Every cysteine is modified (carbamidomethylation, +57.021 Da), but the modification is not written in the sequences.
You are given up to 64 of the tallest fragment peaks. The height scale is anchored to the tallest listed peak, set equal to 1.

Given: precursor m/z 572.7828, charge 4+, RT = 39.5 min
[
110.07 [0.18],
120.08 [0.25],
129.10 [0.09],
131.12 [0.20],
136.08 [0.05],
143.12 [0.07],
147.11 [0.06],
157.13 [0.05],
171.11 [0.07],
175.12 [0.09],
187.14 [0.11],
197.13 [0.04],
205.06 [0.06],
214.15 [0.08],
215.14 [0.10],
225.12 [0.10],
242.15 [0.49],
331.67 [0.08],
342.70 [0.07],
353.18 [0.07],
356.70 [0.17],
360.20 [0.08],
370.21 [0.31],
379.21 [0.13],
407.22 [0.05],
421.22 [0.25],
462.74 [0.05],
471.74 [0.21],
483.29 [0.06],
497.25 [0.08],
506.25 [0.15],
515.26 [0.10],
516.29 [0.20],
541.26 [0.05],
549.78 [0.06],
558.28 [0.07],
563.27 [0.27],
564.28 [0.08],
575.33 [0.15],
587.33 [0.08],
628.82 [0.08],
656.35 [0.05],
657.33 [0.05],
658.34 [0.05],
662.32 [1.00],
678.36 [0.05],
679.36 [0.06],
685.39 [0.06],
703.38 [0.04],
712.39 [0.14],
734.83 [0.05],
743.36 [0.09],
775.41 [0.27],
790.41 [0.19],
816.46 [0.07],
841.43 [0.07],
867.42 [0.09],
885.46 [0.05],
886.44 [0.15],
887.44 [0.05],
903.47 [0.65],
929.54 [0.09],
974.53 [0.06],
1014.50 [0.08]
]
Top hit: RLTGFHETSNINDFS[-18.0106]AGVANR
Est. probability: 0.75
Also possible: RLTGFHETS[-18.0106]NINDFSAGVANR, 0.05; RLTGFHET[-18.0106]SNINDFSAGVANR, 0.05
The doubt is over which residue is modified.
Neutral mass: 2287.102 Da
Interpreted peaks, taking the likeliest candidate:
175.12  y1
360.20  y3
516.29  y5
587.33  y6
656.35  y7
575.33  b5
712.39  b6
356.70  b6++
841.43  b7
421.22  b7++
471.74  b8++
515.26  b9++
628.82  b11++
743.36  b13++
564.28  y11-H2O++
462.74  b8-H2O++
506.25  b9-H2O++
563.27  b10-H2O++
110.07  imm. H
120.08  imm. F

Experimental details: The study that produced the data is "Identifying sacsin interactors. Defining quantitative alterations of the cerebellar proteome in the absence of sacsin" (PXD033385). Species in the dataset: Homo sapiens and Mus musculus. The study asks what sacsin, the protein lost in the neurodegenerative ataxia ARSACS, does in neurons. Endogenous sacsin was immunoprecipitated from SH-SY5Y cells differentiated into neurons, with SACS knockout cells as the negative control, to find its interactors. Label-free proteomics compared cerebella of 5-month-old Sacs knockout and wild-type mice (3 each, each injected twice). The sample: strain: C57BL/6; material: cerebellum; genotype: wild type; extract: whole tissue lysate (8 M urea); method: Orbitrap Exploris 480. Enzyme used for proteolysis: trypsin. The technique used to fragment the peptides was HCD.